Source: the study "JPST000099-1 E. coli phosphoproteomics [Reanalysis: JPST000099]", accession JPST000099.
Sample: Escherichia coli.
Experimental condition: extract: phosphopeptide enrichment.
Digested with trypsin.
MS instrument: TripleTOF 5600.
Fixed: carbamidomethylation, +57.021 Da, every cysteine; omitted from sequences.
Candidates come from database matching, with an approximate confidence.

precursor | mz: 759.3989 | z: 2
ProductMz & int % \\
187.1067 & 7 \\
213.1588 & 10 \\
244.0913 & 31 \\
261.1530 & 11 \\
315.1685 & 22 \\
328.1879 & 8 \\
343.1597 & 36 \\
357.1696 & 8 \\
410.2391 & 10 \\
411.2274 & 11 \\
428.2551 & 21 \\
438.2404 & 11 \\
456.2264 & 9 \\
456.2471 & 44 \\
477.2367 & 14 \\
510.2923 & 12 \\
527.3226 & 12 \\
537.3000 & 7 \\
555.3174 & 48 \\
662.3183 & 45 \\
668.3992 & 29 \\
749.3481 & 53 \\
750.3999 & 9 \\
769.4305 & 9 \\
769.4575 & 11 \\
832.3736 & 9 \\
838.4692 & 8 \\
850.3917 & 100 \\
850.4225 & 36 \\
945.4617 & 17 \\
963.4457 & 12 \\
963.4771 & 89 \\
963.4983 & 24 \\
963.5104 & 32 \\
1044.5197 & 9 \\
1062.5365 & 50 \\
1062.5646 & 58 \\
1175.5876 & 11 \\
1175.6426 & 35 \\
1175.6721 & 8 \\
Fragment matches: VL internal = 213.1588, b3 = 244.0913, y2 = 261.1530, a4 = 315.1685, DVL internal = 328.1879, b4 = 343.1597, a5 = 428.2551, b5-H2O = 438.2404, b5 = 456.2471, y4 = 477.2367, a6 = 527.3226, b6-H2O = 537.3000, b6 = 555.3174, y6 = 662.3183, b7 = 668.3992, y7 = 749.3481, prec-H2O^2 = 750.3999, b8 = 769.4575, y8-H2O = 832.3736, b9-H2O = 838.4692, y8 = 850.3917, y9-H2O = 945.4617, y9 = 963.4771, y10-H2O = 1044.5197, y10 = 1062.5365, y11 = 1175.6426
Potential peptides: {"GADVLVLTSGQTDNK": 0.99}
PTMs: none
Backbone bonds with an ion: 9 of 14
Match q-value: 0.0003
Protein: Uncharacterized protein YahO (yahO, P75694)
Location: 66-80
Organism: Escherichia coli
Precursor neutral mass: 1516.783 Da